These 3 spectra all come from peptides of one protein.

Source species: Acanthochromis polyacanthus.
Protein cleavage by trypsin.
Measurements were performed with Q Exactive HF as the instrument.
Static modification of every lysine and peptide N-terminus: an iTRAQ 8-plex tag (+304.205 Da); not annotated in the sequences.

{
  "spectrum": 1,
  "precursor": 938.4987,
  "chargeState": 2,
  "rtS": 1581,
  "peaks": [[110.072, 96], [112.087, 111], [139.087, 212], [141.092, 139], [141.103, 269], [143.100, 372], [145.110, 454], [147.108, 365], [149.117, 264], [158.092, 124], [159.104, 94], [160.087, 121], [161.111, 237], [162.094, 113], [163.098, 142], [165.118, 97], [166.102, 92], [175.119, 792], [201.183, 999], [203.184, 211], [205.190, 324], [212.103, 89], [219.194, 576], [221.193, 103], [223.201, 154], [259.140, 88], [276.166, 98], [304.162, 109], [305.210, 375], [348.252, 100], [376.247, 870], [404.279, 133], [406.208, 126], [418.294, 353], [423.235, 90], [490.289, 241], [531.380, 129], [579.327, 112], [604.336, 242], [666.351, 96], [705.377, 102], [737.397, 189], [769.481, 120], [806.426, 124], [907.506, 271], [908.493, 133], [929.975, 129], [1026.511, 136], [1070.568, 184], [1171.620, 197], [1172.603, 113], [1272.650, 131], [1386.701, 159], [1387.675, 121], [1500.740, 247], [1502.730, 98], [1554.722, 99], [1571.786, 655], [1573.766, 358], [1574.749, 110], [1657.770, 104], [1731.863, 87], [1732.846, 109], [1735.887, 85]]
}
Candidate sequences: {"ANNTTYGLASGVFTR": "very high"}
Peaks accounted for: 112.087 (imm R-NH3); 158.092 (y1-NH3+); 175.119 (y1+); 259.140 (y2-NH3+); 276.166 (y2+); 305.210 (whole tag); 348.252 (a1+); 376.247 (b1+); 406.208 (y3-NH3+); 423.235 (y3+); 490.289 (b2+); 579.327 (y5+); 604.336 (b3+); 666.351 (y6+); 705.377 (b4+); 737.397 (y7+); 806.426 (b5+); 907.506 (y9+); 929.975 (p-NH3++); 1026.511 (b7+); 1070.568 (y10+); 1171.620 (y11+); 1272.650 (y12+); 1386.701 (y13+); 1500.740 (y14+)

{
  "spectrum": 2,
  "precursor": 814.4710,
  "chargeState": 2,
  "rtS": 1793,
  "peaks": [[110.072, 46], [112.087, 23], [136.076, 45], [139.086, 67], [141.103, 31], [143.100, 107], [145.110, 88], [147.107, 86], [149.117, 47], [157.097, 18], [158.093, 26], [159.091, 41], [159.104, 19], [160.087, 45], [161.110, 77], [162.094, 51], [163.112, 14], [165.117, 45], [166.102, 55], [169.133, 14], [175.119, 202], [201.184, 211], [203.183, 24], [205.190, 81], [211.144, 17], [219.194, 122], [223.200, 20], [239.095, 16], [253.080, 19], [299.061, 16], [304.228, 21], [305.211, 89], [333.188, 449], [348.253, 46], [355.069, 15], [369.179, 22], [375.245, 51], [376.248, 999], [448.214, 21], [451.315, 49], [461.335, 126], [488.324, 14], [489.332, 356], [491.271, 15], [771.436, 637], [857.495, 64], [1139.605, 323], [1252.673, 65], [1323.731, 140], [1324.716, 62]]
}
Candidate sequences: {"AIPVGDPLLDGTR": "very high"}
Peaks accounted for: 112.087 (imm R-NH3); 157.097 (internal VG); 158.093 (y1-NH3+); 175.119 (y1+); 211.144 (internal IP); 305.211 (whole tag); 333.188 (y3+); 348.253 (a1+); 376.248 (b1+); 448.214 (y4+); 461.335 (a2+); 489.332 (b2+); 771.436 (y7+); 857.495 (b6+); 1139.605 (y11+); 1252.673 (y12+)

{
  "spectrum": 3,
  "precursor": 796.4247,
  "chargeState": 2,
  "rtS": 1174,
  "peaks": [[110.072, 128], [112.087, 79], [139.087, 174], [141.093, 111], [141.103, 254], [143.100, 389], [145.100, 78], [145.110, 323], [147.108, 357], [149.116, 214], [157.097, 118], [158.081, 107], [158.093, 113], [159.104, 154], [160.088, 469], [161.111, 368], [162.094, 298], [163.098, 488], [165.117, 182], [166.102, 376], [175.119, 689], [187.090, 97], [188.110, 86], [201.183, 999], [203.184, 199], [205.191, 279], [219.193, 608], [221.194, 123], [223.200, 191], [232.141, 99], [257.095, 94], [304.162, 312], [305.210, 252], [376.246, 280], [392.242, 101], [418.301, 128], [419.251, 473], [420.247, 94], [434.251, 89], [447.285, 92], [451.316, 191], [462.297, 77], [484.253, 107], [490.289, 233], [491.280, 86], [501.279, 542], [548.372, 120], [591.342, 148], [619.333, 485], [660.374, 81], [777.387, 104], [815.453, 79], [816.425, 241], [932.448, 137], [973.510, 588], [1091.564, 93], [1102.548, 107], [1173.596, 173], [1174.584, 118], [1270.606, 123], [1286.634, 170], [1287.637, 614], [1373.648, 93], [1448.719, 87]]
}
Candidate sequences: {"NAEPVFEPATGR": "very high"}
Peaks accounted for: 112.087 (imm R-NH3); 158.093 (y1-NH3+); 175.119 (y1+); 232.141 (y2+); 305.210 (whole tag); 419.251 (b1+); 462.297 (a2+); 484.253 (y5-NH3+); 490.289 (b2+); 501.279 (y5+); 591.342 (a3+); 619.333 (b3+); 777.387 (y7+); 815.453 (b5+); 973.510 (y9+); 1091.564 (b7+); 1102.548 (y10+); 1173.596 (y11+)

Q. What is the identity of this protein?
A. Aldehyde dehydrogenase 9 family, member A1a, tandem duplicate 2 (A0A3Q1F8D8).

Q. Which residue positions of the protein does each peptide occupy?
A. NAEPVFEPATGR (38-49), AIPVGDPLLDGTR (325-337), ANNTTYGLASGVFTR (423-437).

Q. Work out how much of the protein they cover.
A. They cover 40 of 505 residues (8%).